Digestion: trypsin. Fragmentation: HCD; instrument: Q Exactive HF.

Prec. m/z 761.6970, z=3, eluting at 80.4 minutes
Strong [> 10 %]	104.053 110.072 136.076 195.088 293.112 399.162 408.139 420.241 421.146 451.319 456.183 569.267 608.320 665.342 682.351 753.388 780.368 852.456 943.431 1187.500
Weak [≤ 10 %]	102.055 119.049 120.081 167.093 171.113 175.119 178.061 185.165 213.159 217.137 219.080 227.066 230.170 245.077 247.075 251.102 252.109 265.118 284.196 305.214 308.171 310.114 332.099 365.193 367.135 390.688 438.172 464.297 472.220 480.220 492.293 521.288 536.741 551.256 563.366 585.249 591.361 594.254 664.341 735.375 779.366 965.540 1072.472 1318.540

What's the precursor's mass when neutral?
The expression (m/z − 1.00728) × 3 evaluates to 2282.069 Da.

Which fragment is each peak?
102.055	Imm-E
104.053	Imm-M
110.072	Imm-H
136.076	Imm-Y
167.093	internal GH-CO
171.113	internal VA
185.165	internal LV-CO
195.088	internal GH
213.159	internal LV
219.080	internal DM-CO
227.066	internal ED-H2O
245.077	internal ED
247.075	internal DM
252.109	internal GHG
265.118	internal YE-CO
284.196	internal LVA
293.112	internal YE
305.214	tag ion
308.171	internal LGH
310.114	internal HGD
365.193	internal LGHG
367.135	internal GHGD
399.162	y4
408.139	internal DYE
420.241	b1
438.172	y5-H2O
456.183	y5
521.288	b2
551.256	y6-H2O
569.267	y6
608.320	b3
664.341	y7-H2O
665.342	b4
682.351	y7
735.375	y8-H2O
753.388	y8
780.368	b5
852.456	y9
943.431	b6
965.540	y10
1072.472	b7
1187.500	b8
1318.540	b9

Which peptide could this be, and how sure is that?
[TMTpro]-DTSGDYEDMLVALLGHGDA
Conf.: firm, 99%

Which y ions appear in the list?
y4, y5, y6, y7, y8, y9 and y10.

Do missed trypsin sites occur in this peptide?
Missed sites: 0.